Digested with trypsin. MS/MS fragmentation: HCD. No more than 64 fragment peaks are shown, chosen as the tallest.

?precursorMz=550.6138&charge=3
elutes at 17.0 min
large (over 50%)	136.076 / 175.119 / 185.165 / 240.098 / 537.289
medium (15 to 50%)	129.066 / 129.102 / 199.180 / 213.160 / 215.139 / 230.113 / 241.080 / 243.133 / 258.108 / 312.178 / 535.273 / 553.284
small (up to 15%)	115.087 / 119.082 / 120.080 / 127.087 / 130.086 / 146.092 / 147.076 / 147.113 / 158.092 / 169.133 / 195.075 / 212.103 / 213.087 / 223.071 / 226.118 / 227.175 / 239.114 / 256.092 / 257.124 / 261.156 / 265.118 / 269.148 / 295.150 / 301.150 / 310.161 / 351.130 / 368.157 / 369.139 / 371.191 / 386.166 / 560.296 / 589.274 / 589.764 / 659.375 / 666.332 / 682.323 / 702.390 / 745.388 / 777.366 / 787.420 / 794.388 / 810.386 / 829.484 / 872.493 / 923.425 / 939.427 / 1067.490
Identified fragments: none
Peptide call: not identified
Observed mass: 1648.820 Da